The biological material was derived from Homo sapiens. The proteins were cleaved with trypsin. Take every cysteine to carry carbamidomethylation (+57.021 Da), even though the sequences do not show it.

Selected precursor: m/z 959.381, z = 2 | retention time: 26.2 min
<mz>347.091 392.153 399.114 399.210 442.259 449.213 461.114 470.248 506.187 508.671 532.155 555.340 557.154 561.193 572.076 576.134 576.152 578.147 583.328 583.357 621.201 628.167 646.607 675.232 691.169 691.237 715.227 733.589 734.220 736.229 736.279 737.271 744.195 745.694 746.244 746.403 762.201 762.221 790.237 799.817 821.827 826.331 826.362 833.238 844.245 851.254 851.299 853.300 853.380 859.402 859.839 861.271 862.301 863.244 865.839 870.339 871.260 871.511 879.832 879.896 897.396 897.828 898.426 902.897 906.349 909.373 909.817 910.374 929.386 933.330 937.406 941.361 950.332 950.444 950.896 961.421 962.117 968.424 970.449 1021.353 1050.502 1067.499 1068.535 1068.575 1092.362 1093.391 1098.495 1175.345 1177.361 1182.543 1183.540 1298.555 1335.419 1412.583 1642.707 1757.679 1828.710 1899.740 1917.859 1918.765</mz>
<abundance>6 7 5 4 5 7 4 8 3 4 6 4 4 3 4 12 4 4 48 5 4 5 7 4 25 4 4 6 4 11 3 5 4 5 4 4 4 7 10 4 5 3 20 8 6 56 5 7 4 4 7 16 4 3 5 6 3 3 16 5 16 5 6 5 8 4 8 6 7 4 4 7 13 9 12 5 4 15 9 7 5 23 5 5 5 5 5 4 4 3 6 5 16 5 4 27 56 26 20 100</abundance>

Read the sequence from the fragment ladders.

With m/z 959.381 and charge 2+, the precursor has a neutral mass of 1916.747 Da.

y-ion ladder, read starting at the C-terminus, from H2O plus a proton (19.018):
y? 621.201: +602.183 = unidentified residues
y? 736.229: +115.028 = D
y? 851.254: +115.025 = D
y? 950.332: +99.078 = V
y? 1021.353: +71.021 = A
y? 1335.419: +314.066 = unidentified residues
From the last y ion to the intact peptide (MH+): 582.34 = unidentified residues

Series: b; read from: N-terminus; start: a proton (1.007):
b? 399.210: +398.203 = unidentified residues
b? 470.248: +71.038 = A
b? 583.328: +113.080 = L/I
b? 826.362: +243.034 = Y(+79.97)
b? 897.396: +71.034 = A
b? 968.424: +71.028 = A
b? 1067.499: +99.075 = V
b? 1182.543: +115.044 = D
b? 1412.583: +230.040 = a mass that would fit D + D
b? 1757.679: +345.096 = unidentified residues
b? 1828.710: +71.031 = A
Step from the final b ion to the whole peptide (MH+ - H2O): 71.03 = A

Given the precursor mass, the b ion at 1412.583 and the y ion at 621.201 break bonds that are 115.02 apart: D

Result: [gap 398.203]ALY(+79.97)AAVDDD[gap 345.096]AA, incomplete where a mass is shown. Mass does not tell L from I, so L stands for either.

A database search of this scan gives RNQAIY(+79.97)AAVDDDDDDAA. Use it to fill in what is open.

398.203 = RNQ (calculated 398.203)
345.096 = DDD (calculated 345.081)
Calculated mass 1916.743 Da; observed 1916.747 Da.

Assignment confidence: high, 99%
Explained peaks: 399.21 = b3, 461.11 = int(DDDD), 470.25 = b4, 555.34 = a5, 583.33 = b5, 621.20 = y6, 736.23 = y7, 821.83 = b14^2, 826.36 = b6, 833.24 = y8-H2O, 851.25 = y8, 870.34 = b15-H2O^2, 897.40 = b7, 906.35 = b16-NH3^2, 910.37 = p-H3PO4^2, 950.33 = y9, 968.42 = b8, 1021.35 = y10, 1067.50 = b9, 1182.54 = b10, 1335.42 = y12, 1412.58 = b12, 1757.68 = b15, 1828.71 = b16